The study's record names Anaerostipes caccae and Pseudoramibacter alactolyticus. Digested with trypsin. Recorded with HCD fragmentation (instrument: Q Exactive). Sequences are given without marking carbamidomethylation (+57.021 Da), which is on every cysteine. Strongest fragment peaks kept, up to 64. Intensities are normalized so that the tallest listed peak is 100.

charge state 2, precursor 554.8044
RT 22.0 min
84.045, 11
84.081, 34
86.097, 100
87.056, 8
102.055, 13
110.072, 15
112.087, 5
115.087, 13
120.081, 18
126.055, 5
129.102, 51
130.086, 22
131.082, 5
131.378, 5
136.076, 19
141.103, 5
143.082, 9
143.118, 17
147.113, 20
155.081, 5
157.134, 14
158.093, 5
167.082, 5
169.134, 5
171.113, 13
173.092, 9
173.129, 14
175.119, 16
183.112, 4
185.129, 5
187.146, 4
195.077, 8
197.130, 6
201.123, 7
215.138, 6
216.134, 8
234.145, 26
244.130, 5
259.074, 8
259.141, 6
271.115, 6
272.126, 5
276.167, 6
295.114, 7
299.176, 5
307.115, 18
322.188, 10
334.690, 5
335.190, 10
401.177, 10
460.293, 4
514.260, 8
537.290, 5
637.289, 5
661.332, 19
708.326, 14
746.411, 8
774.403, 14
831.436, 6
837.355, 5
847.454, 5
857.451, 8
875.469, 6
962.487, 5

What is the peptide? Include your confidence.
REDLFLTSK
Certainty: 99%

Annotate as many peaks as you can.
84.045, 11 immonium E-H2O
84.081, 34 immonium K-NH3
86.097, 100 immonium L/I
87.056, 8 ?
102.055, 13 immonium E
110.072, 15 ?
112.087, 5 immonium R-NH3
115.087, 13 ?
120.081, 18 immonium F
126.055, 5 ?
129.102, 51 y1-H2O
130.086, 22 y1-NH3
131.082, 5 ?
131.378, 5 ?
136.076, 19 ?
141.103, 5 ?
143.082, 9 ?
143.118, 17 ?
147.113, 20 y1
155.081, 5 ?
157.134, 14 ?
158.093, 5 ?
167.082, 5 ?
169.134, 5 ?
171.113, 13 ?
173.092, 9 ?
173.129, 14 ?
175.119, 16 ?
183.112, 4 ?
185.129, 5 ?
187.146, 4 ?
195.077, 8 ?
197.130, 6 ?
201.123, 7 ?
215.138, 6 ?
216.134, 8 y2-H2O
234.145, 26 y2
244.130, 5 ?
259.074, 8 ?
259.141, 6 ?
271.115, 6 ?
272.126, 5 ?
276.167, 6 ?
295.114, 7 ?
299.176, 5 ?
307.115, 18 ?
322.188, 10 ?
334.690, 5 ?
335.190, 10 y3
401.177, 10 b3
460.293, 4 ?
514.260, 8 b4
537.290, 5 ?
637.289, 5 ?
661.332, 19 b5
708.326, 14 ?
746.411, 8 ?
774.403, 14 b6
831.436, 6 ?
837.355, 5 ?
847.454, 5 ?
857.451, 8 b7-H2O
875.469, 6 b7
962.487, 5 b8

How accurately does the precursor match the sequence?
The mass error is +1.6 ppm, as the calculated m/z is 554.8035.

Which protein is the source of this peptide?
Oxidoreductase, aldo/keto reductase family protein (ANACAC_01080, B0MBQ9, Anaerostipes caccae), residues 75 to 83.

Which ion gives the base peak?
The peak at m/z 86.097 is assigned to immonium L/I, which represents the immonium ion of leucine or isoleucine.